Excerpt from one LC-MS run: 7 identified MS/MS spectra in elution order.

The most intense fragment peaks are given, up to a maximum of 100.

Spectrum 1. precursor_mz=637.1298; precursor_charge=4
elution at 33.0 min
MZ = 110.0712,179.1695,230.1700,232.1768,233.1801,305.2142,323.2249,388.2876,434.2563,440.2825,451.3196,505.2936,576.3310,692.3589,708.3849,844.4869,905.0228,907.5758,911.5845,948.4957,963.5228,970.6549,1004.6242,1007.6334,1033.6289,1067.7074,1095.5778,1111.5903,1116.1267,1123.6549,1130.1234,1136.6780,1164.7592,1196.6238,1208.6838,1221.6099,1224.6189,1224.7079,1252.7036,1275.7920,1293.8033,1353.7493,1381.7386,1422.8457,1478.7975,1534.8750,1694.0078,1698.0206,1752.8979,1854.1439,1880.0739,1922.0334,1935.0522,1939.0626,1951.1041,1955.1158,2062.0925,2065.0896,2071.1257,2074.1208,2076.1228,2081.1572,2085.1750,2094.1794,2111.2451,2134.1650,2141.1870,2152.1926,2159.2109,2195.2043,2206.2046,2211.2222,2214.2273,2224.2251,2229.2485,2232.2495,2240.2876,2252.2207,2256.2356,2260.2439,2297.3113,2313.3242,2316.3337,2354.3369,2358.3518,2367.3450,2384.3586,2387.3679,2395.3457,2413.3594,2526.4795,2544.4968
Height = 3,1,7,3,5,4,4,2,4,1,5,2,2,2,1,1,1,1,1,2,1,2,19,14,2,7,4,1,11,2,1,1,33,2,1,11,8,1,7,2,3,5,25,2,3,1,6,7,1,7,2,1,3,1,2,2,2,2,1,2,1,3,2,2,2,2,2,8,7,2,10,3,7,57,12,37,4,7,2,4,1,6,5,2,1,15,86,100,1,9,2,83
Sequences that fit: {"(tmtpro)-EAADK(tmtpro)EEPPSK(tmtpro)K(tmtpro)": "90%"}
Theoretical neutral mass: 2544.4905 Da; Intensity explained: 15%; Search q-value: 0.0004; Order not shown by the fragments: D4-K5, S10-K11
Identified fragments: 305.2142 whole tag, 434.2563 b1, 451.3196 y1, 505.2936 b2, 576.3310 b3, 970.6549 y3, 1067.7074 y4, 1123.6549 b5, 1164.7592 y5, 1224.7079 a6, 1252.7036 b6, 1275.7920 y6-H2O, 1293.8033 y6, 1353.7493 a7, 1381.7386 b7, 1422.8457 y7, 1478.7975 b8

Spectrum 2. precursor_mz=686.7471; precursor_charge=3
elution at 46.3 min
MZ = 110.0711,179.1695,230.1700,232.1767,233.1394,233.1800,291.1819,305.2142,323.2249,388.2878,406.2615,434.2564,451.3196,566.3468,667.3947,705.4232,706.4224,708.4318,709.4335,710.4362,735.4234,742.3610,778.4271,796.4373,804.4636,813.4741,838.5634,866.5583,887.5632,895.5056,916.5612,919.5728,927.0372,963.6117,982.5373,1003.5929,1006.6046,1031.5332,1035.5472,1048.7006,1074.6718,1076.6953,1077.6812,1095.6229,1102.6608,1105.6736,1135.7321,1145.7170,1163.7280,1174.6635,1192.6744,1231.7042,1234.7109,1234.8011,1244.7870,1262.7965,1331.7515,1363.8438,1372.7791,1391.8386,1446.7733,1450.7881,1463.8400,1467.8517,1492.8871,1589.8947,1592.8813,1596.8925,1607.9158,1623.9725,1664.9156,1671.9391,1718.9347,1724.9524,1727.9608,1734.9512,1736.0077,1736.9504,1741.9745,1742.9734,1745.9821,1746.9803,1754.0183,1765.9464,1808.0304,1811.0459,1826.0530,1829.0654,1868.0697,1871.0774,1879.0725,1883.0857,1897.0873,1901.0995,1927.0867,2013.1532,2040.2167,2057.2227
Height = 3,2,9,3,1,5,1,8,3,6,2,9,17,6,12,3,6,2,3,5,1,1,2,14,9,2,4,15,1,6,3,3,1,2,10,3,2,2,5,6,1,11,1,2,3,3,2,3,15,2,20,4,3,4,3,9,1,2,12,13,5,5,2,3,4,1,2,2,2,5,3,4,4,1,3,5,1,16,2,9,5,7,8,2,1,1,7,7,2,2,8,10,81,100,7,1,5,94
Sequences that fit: {"(tmtpro)-EK(tmtpro)PLSVETDK(tmtpro)": "99%"}
Theoretical neutral mass: 2057.2190 Da; Intensity explained: 29%; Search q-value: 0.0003; Protein's organism: Rattus norvegicus; Order not shown by the fragments: none
Identified fragments: 305.2142 whole tag, 406.2615 a1, 434.2564 b1, 451.3196 y1, 566.3468 y2, 667.3947 y3, 778.4271 y4-H2O, 796.4373 y4, 804.4636 b9^2, 838.5634 a2, 866.5583 b2, 895.5056 y5, 963.6117 b3, 982.5373 y6, 1048.7006 a4, 1076.6953 b4, 1095.6229 y7, 1135.7321 a5, 1145.7170 b5-H2O, 1163.7280 b5, 1174.6635 y8-H2O, 1192.6744 y8, 1234.8011 a6, 1244.7870 b6-H2O, 1262.7965 b6, 1363.8438 a7, 1391.8386 b7, 1492.8871 b8, 1589.8947 b9-H2O, 1607.9158 b9

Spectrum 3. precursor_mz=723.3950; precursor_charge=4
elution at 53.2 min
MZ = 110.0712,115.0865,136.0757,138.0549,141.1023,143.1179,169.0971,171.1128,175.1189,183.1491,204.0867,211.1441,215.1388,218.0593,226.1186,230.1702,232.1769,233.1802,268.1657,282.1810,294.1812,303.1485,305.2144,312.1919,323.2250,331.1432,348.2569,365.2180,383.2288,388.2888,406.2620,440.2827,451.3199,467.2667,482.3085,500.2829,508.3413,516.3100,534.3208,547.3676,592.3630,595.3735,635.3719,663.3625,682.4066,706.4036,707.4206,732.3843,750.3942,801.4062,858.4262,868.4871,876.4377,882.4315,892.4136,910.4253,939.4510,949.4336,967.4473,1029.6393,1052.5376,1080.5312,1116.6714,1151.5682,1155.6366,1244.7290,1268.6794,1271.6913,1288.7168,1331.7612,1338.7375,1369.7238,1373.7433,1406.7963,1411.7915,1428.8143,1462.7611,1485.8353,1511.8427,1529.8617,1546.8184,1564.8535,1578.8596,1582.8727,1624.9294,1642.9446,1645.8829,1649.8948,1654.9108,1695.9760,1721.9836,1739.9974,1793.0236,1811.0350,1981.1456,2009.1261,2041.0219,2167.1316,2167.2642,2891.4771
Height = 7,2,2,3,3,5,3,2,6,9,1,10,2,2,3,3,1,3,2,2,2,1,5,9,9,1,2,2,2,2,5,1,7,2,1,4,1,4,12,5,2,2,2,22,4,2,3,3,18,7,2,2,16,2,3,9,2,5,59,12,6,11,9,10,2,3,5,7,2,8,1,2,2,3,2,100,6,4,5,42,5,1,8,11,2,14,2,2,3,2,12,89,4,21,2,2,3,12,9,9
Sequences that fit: {"(tmtpro)-TQESC(cam)GIAPLTPSQSPK(tmtpro)PEVR": "99%"}
Theoretical neutral mass: 2889.5515 Da; Intensity explained: 75%; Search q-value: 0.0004; Order not shown by the fragments: P16-K17, P18-V20
Identified fragments: 141.1023 int. AP-CO, 143.1179 int. GI-CO, 169.0971 int. AP, 171.1128 int. GI, 175.1189 y1, 183.1491 int. PL-CO, 211.1441 int. PL, 215.1388 int. LT, 218.0593 int. C(cam)G, 282.1810 int. IAP, 294.1812 int. PLT-H2O, 305.2144 whole tag, 312.1919 int. PLT, 331.1432 int. C(cam)GI, 383.2288 int. APLT, 406.2620 b1, 500.2829 y4, 516.3100 b2-H2O, 534.3208 b2, 635.3719 a3, 663.3625 b3, 706.4036 y10-NH3^2, 732.3843 b4-H2O, 750.3942 b4, 882.4315 a5, 892.4136 b5-H2O, 910.4253 b5, 939.4510 a6, 949.4336 b6-H2O, 967.4473 b6, 1029.6393 y6, 1052.5376 a7, 1080.5312 b7, 1116.6714 y7, 1151.5682 b8, 1244.7290 y8, 1331.7612 y9, 1411.7915 y10-NH3, 1428.8143 y10, 1462.7611 b11, 1511.8427 y11-H2O, 1529.8617 y11, 1624.9294 y12-H2O, 1642.9446 y12, 1721.9836 y13-H2O, 1739.9974 y13, 1793.0236 y14-H2O, 1811.0350 y14, 1981.1456 y16

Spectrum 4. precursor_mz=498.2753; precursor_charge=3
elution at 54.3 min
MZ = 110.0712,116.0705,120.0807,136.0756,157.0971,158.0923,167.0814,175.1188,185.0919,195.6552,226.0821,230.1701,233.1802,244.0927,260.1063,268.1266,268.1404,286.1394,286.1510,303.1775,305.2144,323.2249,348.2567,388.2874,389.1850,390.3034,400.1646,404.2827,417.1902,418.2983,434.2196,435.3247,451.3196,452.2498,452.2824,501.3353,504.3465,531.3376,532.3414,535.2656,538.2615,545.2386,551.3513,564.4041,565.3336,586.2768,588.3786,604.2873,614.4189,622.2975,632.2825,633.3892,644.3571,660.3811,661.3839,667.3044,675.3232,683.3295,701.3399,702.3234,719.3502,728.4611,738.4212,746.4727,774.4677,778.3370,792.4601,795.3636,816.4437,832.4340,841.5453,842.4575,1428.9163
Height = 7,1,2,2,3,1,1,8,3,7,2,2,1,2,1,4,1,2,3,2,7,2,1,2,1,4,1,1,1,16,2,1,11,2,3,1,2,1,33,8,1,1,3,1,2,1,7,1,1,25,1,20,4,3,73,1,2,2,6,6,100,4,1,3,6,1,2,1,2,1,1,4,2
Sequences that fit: {"(tmtpro)-INELPSTMQR": "99%"}
Theoretical neutral mass: 1491.8040 Da; Intensity explained: 79%; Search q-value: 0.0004; Order not shown by the fragments: none
Identified fragments: 157.0971 int. PS-CO, 158.0923 y1-NH3, 167.0814 int. PS-H2O, 175.1188 y1, 185.0919 int. PS, 226.0821 int. NE-H2O, 244.0927 int. NE, 260.1063 int. MQ, 268.1266 int. PST-H2O, 286.1394 int. PST, 286.1510 y2-NH3, 303.1775 y2, 305.2144 whole tag, 390.3034 a1, 417.1902 y3-NH3, 418.2983 b1, 434.2196 y3, 504.3465 a2, 532.3414 b2, 535.2656 y4, 538.2615 y9^2, 545.2386 int. PSTMQ, 604.2873 y5-H2O, 622.2975 y5, 633.3892 a3, 644.3571 b3-NH3, 661.3839 b3, 701.3399 y6-H2O, 702.3234 y6-NH3, 719.3502 y6, 746.4727 a4, 774.4677 b4, 832.4340 y7

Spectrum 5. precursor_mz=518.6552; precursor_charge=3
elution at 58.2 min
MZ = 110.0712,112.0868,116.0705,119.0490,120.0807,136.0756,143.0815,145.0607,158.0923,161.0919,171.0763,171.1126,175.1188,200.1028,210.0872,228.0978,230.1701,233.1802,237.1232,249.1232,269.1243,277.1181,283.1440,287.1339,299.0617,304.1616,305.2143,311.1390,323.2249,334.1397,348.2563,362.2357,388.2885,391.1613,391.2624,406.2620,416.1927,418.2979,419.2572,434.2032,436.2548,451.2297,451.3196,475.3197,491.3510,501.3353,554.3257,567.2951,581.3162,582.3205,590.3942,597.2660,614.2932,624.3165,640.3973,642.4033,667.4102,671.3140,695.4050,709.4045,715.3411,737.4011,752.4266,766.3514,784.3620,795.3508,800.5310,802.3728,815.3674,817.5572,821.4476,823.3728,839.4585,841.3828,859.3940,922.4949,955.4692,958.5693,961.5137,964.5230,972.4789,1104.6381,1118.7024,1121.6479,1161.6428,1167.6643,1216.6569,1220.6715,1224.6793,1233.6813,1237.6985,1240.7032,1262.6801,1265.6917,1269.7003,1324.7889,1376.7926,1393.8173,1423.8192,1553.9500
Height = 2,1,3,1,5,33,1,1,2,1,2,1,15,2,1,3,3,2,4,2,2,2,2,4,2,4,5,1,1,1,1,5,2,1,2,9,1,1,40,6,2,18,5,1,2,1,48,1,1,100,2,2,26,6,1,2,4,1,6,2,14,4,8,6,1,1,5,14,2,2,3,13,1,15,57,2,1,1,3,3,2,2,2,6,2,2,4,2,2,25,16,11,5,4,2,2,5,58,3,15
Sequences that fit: {"(tmtpro)-MMGIPIRK(tmtpro)": "90%"}
Theoretical neutral mass: 1552.9443 Da; Intensity explained: 7%; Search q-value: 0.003; Order not shown by the fragments: P5-R7
Identified fragments: 112.0868 Imm-R-NH3, 305.2143 whole tag, 436.2548 b1, 451.3196 y1, 567.2951 b2, 590.3942 y2-NH3, 624.3165 b3, 709.4045 a4, 737.4011 b4, 800.5310 y4-NH3, 817.5572 y4, 1118.7024 y7, 1553.9500 precursor
Further peaks fit a co-eluting peptide: (tmtpro)-GGYIGSTYFER (3+, m/z 518.60): 175.1188 y1, 304.1616 y2, 419.2572 b2, 451.2297 y3, 582.3205 b3, 614.2932 y4, 695.4050 b4, 715.3411 y5, 752.4266 b5, 802.3728 y6, 839.4585 b6, 859.3940 y7, 972.4789 y8

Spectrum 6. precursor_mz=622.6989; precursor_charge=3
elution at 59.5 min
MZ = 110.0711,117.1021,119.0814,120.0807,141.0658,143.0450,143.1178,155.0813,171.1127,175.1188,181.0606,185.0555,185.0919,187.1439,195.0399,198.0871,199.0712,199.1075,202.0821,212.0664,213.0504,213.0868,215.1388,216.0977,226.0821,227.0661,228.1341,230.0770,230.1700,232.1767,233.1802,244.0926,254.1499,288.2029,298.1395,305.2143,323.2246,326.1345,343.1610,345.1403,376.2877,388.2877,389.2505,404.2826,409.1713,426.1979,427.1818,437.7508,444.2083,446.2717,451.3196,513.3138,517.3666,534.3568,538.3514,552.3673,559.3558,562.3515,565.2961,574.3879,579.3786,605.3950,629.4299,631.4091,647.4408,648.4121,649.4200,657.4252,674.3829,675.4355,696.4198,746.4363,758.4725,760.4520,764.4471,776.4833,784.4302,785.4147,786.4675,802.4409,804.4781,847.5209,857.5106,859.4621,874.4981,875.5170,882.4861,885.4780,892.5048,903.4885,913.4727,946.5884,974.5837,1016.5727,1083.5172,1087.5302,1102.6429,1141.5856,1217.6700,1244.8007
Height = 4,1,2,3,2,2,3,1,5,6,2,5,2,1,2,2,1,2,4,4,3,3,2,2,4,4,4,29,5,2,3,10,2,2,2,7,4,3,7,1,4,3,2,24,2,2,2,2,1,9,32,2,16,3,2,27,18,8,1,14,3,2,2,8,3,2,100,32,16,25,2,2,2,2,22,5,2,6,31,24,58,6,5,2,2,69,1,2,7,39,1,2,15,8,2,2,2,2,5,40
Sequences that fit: {"(tmtpro)-VLGTEAVQDPTK(tmtpro)": "99%"}
Theoretical neutral mass: 1865.0755 Da; Intensity explained: 64%; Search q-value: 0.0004; Order not shown by the fragments: none
Identified fragments: 143.1178 int. LG-CO, 171.1127 int. LG, 185.0919 int. DP-CO, 199.1075 int. PT, 213.0868 int. DP, 216.0977 int. QD-CO, 228.1341 int. VQ, 244.0926 int. QD, 305.2143 whole tag, 343.1610 int. VQD, 376.2877 a1, 404.2826 b1, 437.7508 y5-H2O^2, 451.3196 y1, 517.3666 b2, 534.3568 y2-H2O, 552.3673 y2, 574.3879 b3, 631.4091 y3-H2O, 647.4408 a4, 649.4200 y3, 657.4252 b4-H2O, 675.4355 b4, 746.4363 y4-H2O, 764.4471 y4, 776.4833 a5, 786.4675 b5-H2O, 804.4781 b5, 847.5209 a6, 857.5106 b6-H2O, 874.4981 y5-H2O, 875.5170 b6, 892.5048 y5, 946.5884 a7, 974.5837 b7, 1102.6429 b8, 1217.6700 b9

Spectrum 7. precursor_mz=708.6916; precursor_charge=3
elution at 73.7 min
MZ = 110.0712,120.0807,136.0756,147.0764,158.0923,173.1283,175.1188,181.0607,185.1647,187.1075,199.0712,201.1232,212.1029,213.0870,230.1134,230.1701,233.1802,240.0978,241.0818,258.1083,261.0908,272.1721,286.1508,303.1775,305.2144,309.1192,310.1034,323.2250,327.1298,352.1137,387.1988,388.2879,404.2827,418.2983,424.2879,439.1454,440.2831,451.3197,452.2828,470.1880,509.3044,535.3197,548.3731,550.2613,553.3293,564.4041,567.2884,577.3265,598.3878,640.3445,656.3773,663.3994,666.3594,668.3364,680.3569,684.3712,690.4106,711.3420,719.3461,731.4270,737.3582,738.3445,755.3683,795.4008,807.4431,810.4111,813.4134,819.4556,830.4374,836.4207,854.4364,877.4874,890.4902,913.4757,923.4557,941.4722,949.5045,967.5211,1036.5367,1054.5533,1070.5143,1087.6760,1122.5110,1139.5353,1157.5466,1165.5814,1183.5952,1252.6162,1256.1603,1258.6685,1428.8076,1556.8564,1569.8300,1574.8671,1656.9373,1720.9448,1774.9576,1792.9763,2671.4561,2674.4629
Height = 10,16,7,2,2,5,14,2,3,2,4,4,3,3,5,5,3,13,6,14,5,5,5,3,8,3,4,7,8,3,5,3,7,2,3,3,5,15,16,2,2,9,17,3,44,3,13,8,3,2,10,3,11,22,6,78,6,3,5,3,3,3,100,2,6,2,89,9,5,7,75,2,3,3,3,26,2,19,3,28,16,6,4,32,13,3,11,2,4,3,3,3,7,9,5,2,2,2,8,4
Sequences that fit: {"(tmtpro)-FTMEQESLVSTYTQR": "99%"}
Theoretical neutral mass: 2123.0530 Da; Intensity explained: 75%; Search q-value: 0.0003; Protein's organism: Rattus norvegicus; Order not shown by the fragments: Y12-T13
Identified fragments: 120.0807 Imm-F, 136.0756 Imm-Y, 158.0923 y1-NH3, 173.1283 int. SL-CO, 175.1188 y1, 187.1075 int. VS, 201.1232 int. SL, 212.1029 int. TQ-H2O, 230.1134 int. TQ, 240.0978 int. EQ-H2O, 258.1083 int. EQ, 261.0908 int. ME, 286.1508 y2-NH3, 303.1775 y2, 305.2144 whole tag, 387.1988 y3-NH3, 424.2879 a1, 452.2828 b1, 535.3197 b2-H2O, 550.2613 y4-NH3, 553.3293 b2, 567.2884 y4, 656.3773 a3, 666.3594 b3-H2O, 668.3364 y5, 684.3712 b3, 737.3582 y6-H2O, 738.3445 y6-NH3, 755.3683 y6, 795.4008 b4-H2O, 813.4134 b4, 836.4207 y7-H2O, 854.4364 y7, 913.4757 a5, 923.4557 b5-H2O, 941.4722 b5, 949.5045 y8-H2O, 967.5211 y8, 1036.5367 y9-H2O, 1054.5533 y9, 1070.5143 b6, 1139.5353 b7-H2O, 1157.5466 b7, 1165.5814 y10-H2O, 1183.5952 y10, 1252.6162 b8-H2O

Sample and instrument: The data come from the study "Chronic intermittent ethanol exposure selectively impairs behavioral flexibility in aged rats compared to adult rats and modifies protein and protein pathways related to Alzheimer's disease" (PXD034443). Species sampled: Rattus norvegicus. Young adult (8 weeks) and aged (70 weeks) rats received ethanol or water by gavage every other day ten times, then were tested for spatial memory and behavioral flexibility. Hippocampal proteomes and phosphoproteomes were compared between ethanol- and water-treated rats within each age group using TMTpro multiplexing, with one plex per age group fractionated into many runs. The digesting enzyme was trypsin. Note that the instrument was Q Exactive HF.